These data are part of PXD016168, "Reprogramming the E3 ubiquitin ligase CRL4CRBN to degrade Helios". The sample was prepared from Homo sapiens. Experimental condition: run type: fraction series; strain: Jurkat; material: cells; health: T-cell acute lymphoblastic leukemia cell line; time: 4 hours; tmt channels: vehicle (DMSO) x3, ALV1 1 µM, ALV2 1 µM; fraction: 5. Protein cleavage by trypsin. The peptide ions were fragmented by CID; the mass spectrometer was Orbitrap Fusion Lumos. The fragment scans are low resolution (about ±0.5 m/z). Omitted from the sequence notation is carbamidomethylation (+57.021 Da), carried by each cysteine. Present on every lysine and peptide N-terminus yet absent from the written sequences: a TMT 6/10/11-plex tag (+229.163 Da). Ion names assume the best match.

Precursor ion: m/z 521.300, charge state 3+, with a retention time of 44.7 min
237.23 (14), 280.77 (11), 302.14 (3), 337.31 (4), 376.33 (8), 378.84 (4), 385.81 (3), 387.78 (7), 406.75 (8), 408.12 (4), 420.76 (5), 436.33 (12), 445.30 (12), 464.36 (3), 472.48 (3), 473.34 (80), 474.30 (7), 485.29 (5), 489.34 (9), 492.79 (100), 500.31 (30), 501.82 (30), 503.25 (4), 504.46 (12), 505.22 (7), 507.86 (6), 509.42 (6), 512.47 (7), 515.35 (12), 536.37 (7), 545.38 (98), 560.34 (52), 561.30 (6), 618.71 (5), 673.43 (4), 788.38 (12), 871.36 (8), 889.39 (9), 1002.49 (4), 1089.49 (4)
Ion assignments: y1 at 376.33 | y2 at 473.34 | y3 at 560.34 | y3^2+ at 280.77 | y4 at 673.43 | y4^2+ at 337.31 | y5^2+ at 387.78 | b5 at 788.38 | b6 at 889.39 | b7 at 1002.49 | b7^2+ at 501.82 | y5-H2O^2+ at 378.84 | b5-H2O^2+ at 385.81 | b6-H2O at 871.36 | b6-H2O^2+ at 436.33 | b7-H2O^2+ at 492.79 | y2^2+ or b2^2+ at 237.23 | a2 or b6^2+ at 445.30 | y8^2+ or b8^2+ at 545.38 | p-H2O^3+ at 515.35 | y2 iso1 at 474.30 | y3 iso1 at 561.30
Candidate: ENDTVTISPK 0.99
Calculated monoisotopic mass: 1560.8765 Da; Backbone bonds with an ion: 5 of 9; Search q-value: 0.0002; Protein's organism: Homo sapiens; Precursor neutral mass: 1560.878 Da; Order not fixed by the main ion series: E1-V5